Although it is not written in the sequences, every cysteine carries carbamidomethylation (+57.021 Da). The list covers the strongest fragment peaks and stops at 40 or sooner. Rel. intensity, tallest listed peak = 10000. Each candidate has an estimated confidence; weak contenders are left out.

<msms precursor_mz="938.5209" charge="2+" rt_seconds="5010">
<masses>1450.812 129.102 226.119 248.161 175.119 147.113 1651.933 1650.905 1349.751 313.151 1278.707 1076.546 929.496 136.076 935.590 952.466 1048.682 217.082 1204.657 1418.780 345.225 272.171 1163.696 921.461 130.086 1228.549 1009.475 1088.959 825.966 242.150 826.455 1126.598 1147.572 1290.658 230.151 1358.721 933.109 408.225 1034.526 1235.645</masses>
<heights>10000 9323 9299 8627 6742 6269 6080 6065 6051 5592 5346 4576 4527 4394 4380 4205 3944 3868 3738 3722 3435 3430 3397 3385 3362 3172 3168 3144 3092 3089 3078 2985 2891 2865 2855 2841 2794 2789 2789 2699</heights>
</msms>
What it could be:
  PQSITADDLHQLLVVAR (firm, 99%)
Modifications: none; Calculated mass: 1875.0214 Da; Share of listed intensity explained: 44%; Precursor neutral mass: 1875.027 Da
Peaks accounted for:
| m/z | ion |
|---|---|
| 175.119 | y1 |
| 226.119 | b2 |
| 242.150 | int. QL |
| 313.151 | b3 |
| 345.225 | y3 |
| 408.225 | b4-H2O |
| 825.966 | y15²⁺ |
| 929.496 | precursor-H2O²⁺ |
| 935.590 | y8 |
| 1048.682 | y9 |
| 1163.696 | y10 |
| 1278.707 | y11 |
| 1349.751 | y12 |
| 1450.812 | y13 |
| 1650.905 | y15 |

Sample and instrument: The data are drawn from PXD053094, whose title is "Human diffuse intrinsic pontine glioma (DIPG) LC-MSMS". Origin (species): Homo sapiens. Experimental condition: material: anti-Flag immunoprecipitate from whole-cell lysate; extract: Flag affinity pull-down, SDS-PAGE gel bands. Proteolysis was carried out with trypsin. Measured on Q Exactive HF (HCD).